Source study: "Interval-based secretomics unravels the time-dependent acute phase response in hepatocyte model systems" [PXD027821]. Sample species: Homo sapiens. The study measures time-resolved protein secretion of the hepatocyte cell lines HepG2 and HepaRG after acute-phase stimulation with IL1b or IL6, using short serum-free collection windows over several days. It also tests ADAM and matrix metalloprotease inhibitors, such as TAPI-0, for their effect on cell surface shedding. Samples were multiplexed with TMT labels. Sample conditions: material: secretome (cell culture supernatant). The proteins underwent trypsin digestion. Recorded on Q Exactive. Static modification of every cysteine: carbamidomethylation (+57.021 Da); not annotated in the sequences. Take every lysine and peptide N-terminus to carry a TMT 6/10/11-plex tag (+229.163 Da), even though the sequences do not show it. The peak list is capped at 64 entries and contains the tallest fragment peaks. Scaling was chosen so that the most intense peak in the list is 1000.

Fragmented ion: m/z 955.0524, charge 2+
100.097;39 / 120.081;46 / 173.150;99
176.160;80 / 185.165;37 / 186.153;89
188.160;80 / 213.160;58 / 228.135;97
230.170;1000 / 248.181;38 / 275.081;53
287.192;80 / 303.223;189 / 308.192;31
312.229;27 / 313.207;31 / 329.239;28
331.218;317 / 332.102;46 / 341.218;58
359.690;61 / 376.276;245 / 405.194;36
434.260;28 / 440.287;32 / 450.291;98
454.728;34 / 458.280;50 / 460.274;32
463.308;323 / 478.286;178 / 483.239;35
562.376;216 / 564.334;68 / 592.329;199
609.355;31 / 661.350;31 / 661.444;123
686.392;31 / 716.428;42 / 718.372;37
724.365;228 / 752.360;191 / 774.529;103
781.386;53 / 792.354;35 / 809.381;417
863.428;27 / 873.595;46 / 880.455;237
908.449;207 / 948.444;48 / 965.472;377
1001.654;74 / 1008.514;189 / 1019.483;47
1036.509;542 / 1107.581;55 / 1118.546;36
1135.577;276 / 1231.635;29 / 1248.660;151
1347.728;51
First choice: TFNCGVGAVLVVSK 99%
Mods: only the fixed ones; Mass error: -0.3 ppm; Share of listed intensity explained: 86%; Bond coverage: 13 of 13; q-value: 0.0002; Source protein: Trifunctional purine biosynthetic protein adenosine-3 (GART, P22102); Location: 730-743; Protein's organism: Homo sapiens; Precursor neutral mass: 1908.090 Da; Residues whose order the peaks leave open: none
Matched peaks: [(120.081, "Imm-F"), (185.165, "internal-VL-CO"), (213.160, "internal-VL"), (228.135, "internal-VGA"), (230.170, "cleaved tag"), (275.081, "internal-NC"), (303.223, "a1"), (312.229, "internal-VLV"), (331.218, "b1"), (332.102, "internal-NCG"), (341.218, "internal-GAVL"), (376.276, "y1"), (450.291, "a2"), (460.274, "b2-H2O"), (463.308, "y2"), (478.286, "b2"), (562.376, "y3"), (564.334, "a3"), (592.329, "b3"), (661.444, "y4"), (724.365, "a4"), (752.360, "b4"), (774.529, "y5"), (781.386, "a5"), (792.354, "b5-NH3"), (809.381, "b5"), (873.595, "y6"), (880.455, "a6"), (908.449, "b6"), (948.444, "b7-NH3"), (965.472, "b7"), (1001.654, "y8"), (1008.514, "a8"), (1019.483, "b8-NH3"), (1036.509, "b8"), (1107.581, "a9"), (1118.546, "b9-NH3"), (1135.577, "b9"), (1231.635, "b10-NH3"), (1248.660, "b10"), (1347.728, "b11")]